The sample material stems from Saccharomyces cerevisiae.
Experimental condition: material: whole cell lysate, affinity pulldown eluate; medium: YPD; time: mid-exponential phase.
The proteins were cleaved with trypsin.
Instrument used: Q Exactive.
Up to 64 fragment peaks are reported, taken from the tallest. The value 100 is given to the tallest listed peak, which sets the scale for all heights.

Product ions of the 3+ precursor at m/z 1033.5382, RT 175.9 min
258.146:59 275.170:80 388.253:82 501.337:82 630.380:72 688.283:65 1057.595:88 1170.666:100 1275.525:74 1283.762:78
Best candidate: SQDDEIGDGTTGVVVLASALLDQALELIQK (0.90)
Modifications: none
Chemical formula: C133H224N34O50
Monoisotopic mass: 3097.6031 Da
Explained intensity: 100%
Backbone bonds with an ion: 9 of 29
Source protein: T-complex protein 1 subunit epsilon (CCT5, P40413)
Precursor neutral mass: 3097.593 Da
What each peak is: 1170.67 [y10]; 1057.60 [y9]; 388.25 [y3]; 501.34 [y4]; 275.17 [y2]; 1283.76 [y11]; 1275.53 [b13]; 630.38 [y5]; 688.28 [b6]; 258.15 [y2-NH3]